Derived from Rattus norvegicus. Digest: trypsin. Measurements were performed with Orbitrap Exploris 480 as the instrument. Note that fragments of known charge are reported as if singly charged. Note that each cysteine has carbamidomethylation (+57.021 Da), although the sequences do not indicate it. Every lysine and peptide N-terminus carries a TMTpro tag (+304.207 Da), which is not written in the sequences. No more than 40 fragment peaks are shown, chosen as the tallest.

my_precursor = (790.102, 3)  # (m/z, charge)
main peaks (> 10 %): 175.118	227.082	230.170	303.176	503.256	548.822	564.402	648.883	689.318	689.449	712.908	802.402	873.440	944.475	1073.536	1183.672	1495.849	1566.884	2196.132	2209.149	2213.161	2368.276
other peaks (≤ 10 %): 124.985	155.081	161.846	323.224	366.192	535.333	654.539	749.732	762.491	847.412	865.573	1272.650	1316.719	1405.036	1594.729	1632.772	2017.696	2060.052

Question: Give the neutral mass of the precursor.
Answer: Computed: 2367.284 Da. Method: (m/z − 1.00728) × 3.

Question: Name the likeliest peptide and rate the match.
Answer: KQCASLQAAIADAEQR
Match probability: 99%

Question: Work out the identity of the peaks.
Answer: 2368.276 [parent] | 503.256 [y4] | 1183.672 [b5] | 303.176 [y2] | 175.118 [y1] | 1495.849 [b8] | 1566.884 [b9] | 712.908 [b7^2] | 648.883 [b6^2] | 944.475 [y9] | 873.440 [y8] | 689.318 [y6] | 548.822 [b4^2] | 802.402 [y7] | 1272.650 [y12] | 865.573 [b2]